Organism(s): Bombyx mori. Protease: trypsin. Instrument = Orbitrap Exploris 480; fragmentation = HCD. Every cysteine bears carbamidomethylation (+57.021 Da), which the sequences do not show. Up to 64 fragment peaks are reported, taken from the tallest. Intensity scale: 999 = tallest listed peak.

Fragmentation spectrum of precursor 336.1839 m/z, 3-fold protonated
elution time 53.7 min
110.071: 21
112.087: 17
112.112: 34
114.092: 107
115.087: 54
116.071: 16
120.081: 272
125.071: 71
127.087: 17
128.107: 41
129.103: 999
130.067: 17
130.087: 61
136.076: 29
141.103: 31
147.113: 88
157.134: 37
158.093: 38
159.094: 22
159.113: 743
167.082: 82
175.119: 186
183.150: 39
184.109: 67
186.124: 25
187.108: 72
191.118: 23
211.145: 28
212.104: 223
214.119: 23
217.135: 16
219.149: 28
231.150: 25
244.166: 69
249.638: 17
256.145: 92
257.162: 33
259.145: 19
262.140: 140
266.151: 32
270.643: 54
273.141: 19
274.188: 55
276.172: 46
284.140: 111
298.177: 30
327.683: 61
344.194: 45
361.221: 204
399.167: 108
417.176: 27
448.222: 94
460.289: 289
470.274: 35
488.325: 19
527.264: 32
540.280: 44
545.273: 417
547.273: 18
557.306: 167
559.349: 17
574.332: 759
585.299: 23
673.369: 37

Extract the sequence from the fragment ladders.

Neutral mass 1005.530 Da (precursor m/z 336.1839, 3+).

Stepping through the y ions from the C-terminus, beginning from water plus a proton (19.018):
y1 147.113: +128.095 = K
y2 262.140: +115.027 = D
y3 448.222: +186.082 = W
y4 545.273: +97.051 = P
y5 673.369: +128.096 = K
Between the last y ion and the whole peptide (MH+): 333.17 = an open gap

Combined: (333.17 Da)KPWDK. These steps give only the mass of each gap.

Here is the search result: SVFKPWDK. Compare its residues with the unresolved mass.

333.17 Da is SVF, whose residues add up to 333.169.
Total: 1005.528 Da calculated, 1005.530 Da from the precursor.

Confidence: confident, 99%
Fragment assignments: 120.081: imm. F, 129.103: y1-18, 130.087: y1-17, 147.113: y1, 159.094: imm. W, 159.113: a2, 187.108: b2, 262.140: y2, 273.141: y4^2+, 399.167: int PWD, 448.222: y3, 527.264: y4-18, 545.273: y4, 673.369: y5